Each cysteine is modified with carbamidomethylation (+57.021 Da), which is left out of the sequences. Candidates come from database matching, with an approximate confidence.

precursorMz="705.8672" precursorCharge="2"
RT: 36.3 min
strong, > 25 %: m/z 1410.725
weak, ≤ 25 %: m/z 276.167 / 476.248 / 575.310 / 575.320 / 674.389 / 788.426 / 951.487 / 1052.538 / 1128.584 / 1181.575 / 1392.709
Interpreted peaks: 276.167 (y2 +TR), 476.248 (y4 +AE), 575.310 (y5 +V), 674.389 (y6 +V), 788.426 (y7 +N), 951.487 (y8 +Y), 1052.538 (y9 +T), 1181.575 (y10 +E), 1410.725 (prec)
Call: KTETYNVVAETR
Confidence in the match: probable
Alternatives: none
Modifications: none
Elemental formula: C60H99N17O22
Calculated monoisotopic mass: 1409.7151 Da
Mass error: +3.4 ppm
Matched intensity: 89%
Backbone bonds with an ion: 8 of 11
Neutral mass: 1409.720 Da
Residues the ladder does not order: K1-T2, A9-E10, T11-R12

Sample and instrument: Septimatrevirus and Pbunavirus phages were isolated and characterized for host range against carbapenem-resistant Pseudomonas aeruginosa, cytotoxicity and cocktail stability. Proteomics was used to characterize a purified phage preparation (virion proteins); a single run is deposited. Proteins were digested with trypsin. Acquisition was done on timsTOF HT.